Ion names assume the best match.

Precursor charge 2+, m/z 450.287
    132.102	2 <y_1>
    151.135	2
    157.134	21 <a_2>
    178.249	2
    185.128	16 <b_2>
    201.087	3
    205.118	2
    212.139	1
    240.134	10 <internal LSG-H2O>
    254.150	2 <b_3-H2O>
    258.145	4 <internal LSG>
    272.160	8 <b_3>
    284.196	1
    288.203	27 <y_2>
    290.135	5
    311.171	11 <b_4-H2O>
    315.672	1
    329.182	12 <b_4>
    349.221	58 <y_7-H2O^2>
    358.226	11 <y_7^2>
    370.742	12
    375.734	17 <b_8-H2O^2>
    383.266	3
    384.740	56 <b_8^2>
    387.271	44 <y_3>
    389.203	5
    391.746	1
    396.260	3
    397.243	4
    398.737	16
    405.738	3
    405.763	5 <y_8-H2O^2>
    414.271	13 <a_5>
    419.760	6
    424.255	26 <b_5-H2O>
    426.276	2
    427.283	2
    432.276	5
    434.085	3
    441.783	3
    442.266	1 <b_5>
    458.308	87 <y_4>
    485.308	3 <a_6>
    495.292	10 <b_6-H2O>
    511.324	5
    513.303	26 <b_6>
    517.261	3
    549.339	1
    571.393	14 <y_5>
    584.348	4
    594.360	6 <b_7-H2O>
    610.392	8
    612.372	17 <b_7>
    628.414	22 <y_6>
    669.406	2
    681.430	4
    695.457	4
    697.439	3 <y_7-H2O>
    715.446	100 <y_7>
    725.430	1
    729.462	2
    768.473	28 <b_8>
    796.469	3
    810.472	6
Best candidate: ALSGLAVRL
How sure: 0.99
Modifications: none | Explained intensity: 84% | Bond coverage: 7 of 8 | Order not fixed by the main ion series: A1-L2
Probable co-eluting peptide: ALVVQVAEA (2+, m/z 450.26): b_3 284.196, y_3 290.135, b_4 383.266, y_4 389.203, b_5 511.324, y_5 517.261, b_6 610.392, b_7 681.430, b_8 810.472

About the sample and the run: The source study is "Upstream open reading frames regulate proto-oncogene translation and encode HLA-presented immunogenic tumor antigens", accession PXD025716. The sample was prepared from Homo sapiens. Recorded for this sample: material: CD34-enriched hematopoietic progenitor cells from mobilized blood; clinical group: benign (no hematological malignancy); extract: HLA class I peptides (W6/32 immunoaffinity); method: nano-LC-MS/MS, Orbitrap Fusion Lumos, CID, positive. Protease: none. Peptides were fragmented with CID.